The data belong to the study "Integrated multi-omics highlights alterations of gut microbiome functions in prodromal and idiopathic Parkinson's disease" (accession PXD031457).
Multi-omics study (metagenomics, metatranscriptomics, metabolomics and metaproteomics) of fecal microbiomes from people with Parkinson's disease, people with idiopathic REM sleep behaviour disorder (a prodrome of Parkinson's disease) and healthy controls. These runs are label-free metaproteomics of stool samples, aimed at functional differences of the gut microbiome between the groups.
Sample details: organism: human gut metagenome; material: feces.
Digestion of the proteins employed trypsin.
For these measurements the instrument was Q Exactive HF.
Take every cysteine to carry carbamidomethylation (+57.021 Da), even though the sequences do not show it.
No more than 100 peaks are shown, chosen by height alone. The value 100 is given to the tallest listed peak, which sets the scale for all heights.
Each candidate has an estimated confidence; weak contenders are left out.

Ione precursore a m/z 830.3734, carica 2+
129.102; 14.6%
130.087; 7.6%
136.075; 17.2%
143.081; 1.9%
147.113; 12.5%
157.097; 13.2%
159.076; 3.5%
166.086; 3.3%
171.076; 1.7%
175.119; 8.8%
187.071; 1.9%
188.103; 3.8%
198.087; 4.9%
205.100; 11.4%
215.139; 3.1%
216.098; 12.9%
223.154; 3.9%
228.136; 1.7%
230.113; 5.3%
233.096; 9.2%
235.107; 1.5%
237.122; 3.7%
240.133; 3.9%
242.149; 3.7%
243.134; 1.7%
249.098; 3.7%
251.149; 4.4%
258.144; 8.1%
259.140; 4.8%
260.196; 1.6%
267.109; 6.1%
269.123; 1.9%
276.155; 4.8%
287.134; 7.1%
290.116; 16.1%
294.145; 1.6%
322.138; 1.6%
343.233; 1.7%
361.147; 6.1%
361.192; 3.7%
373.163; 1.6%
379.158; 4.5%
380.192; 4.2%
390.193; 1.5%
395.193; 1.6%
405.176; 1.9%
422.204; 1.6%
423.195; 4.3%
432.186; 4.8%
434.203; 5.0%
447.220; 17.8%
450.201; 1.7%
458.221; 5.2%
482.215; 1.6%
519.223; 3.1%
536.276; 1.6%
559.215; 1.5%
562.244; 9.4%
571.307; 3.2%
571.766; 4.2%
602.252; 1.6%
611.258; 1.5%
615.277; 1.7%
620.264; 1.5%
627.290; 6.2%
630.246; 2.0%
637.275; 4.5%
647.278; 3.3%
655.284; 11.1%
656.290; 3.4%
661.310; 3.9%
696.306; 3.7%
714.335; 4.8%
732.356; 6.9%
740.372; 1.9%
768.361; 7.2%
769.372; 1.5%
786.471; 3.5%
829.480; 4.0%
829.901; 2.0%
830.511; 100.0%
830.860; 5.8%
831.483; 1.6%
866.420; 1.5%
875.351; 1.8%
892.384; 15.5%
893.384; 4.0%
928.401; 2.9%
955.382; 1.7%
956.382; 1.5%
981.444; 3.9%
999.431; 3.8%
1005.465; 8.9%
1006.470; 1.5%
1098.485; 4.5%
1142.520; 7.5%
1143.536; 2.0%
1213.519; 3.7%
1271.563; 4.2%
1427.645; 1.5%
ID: TMGVEHICAVDGNEK
Reliability: secure, 99%
Not ruled out: none found
Chemical formula: C67H110N20O25S2
Calculated mass: 1658.7392 Da
Precursor mass error: -4.2 ppm
Bond coverage: 13 of 14
Fragment matches: 129.102 (y1-H2O); 130.087 (y1-NH3); 147.113 (y1); 157.097 (int. GV); 205.100 (a2); 223.154 (int. HI-CO); 233.096 (b2); 249.098 (int. EH-H2O); 251.149 (int. HI); 258.144 (y2-H2O); 267.109 (int. EH); 276.155 (y2); 290.116 (b3); 373.163 (y3-NH3); 380.192 (int. EHI); 390.193 (y3); 423.195 (int. GVEH); 447.220 (y4); 482.215 (int. HICA); 562.244 (y5); 571.766 (y10^2); 627.290 (y11-H2O^2); 637.275 (b6-H2O); 655.284 (b6); 656.290 (b6 iso1); 661.310 (y6); 714.335 (y13^2); 732.356 (y7); 740.372 (a7); 768.361 (b7); 769.372 (b7 iso1); 875.351 (y8-NH3); 892.384 (y8); 893.384 (y8 iso1); 928.401 (b8); 981.444 (b9-H2O); 999.431 (b9); 1005.465 (y9); 1006.470 (y9 iso1); 1098.485 (b10); 1142.520 (y10); 1213.519 (b11); 1271.563 (y11); 1427.645 (y13)